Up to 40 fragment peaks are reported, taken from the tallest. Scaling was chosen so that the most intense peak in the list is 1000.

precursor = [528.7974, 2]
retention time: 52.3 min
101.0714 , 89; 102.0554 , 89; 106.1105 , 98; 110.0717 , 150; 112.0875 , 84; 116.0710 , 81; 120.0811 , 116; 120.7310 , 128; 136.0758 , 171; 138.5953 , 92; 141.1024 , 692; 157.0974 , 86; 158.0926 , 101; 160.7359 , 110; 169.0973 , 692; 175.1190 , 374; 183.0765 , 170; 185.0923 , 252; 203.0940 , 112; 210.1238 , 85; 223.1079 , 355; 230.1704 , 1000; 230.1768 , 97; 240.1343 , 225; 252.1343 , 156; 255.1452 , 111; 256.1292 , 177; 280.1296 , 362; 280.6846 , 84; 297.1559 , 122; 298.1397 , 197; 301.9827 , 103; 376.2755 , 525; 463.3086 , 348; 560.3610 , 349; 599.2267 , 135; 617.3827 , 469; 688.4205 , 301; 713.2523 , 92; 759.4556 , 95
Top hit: [Acetyl]-ASPAAGPSK[TMT6plex] 0.99
PTMs: acetylation on the N-terminus and a TMT 6/10/11-plex tag on K9 | Elemental formula: C43[13C]4H78N11[15N]O15 | Calculated monoisotopic mass: 1055.5814 Da | Precursor mass error: -1.1 ppm | Share of listed intensity explained: 48% | From protein: ADP-ribosylation factor GTPase activating protein 3, isoform H (ArfGAP3, A8JNX0) | Protein positions: 2-10
Fragment ions:
b2-H2O+: 183.08
tag ion: 230.17
internal-PAA: 240.13
internal-SPA: 256.13
b3-H2O+: 280.13
internal-PAAG: 297.16
b3+: 298.14
y1+: 376.28
y2+: 463.31
y3+: 560.36
y4+: 617.38
y5+: 688.42
y6+: 759.46

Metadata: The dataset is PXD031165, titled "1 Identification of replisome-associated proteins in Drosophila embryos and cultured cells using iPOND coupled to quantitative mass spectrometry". The sample under study is from Drosophila melanogaster. The sample was digested using trypsin. Fragment ions were generated by HCD.